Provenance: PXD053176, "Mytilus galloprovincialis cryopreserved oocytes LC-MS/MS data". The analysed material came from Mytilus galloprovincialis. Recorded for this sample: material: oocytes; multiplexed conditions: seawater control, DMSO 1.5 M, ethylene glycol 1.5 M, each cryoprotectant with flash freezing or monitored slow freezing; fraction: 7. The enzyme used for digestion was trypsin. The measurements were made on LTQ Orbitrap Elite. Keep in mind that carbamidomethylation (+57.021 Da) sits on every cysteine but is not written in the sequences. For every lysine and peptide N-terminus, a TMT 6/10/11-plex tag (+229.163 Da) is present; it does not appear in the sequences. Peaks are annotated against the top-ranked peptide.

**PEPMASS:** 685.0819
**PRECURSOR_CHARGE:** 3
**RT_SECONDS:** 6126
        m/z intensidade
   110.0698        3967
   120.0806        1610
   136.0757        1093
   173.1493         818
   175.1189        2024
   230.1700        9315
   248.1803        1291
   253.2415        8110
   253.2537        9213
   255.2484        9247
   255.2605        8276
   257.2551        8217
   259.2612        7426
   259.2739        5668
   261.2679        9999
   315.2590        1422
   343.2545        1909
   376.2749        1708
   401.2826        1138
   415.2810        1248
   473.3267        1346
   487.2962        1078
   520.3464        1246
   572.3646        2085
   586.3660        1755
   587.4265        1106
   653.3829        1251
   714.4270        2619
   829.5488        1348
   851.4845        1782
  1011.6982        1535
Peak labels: 175.1189 -> y1 +R; 487.2962 -> y5; 586.3660 -> y6 +V; 714.4270 -> y7 +Q; 851.4845 -> y8 +H; 587.4265 -> b1 +K; 829.5488 -> b3 +LE; 415.2810 -> b3++; 520.3464 -> b5++ +PI; 110.0698 -> imm H; 136.0757 -> imm Y; 230.1700 -> tag ion
ID: KLEPIYHQVGAALR
ID confidence: confident, 99%
Precursor mass error: -0.5 ppm; Cleavages seen: 8 of 13; Organism: Mytilus galloprovincialis; Precursor neutral mass: 2052.224 Da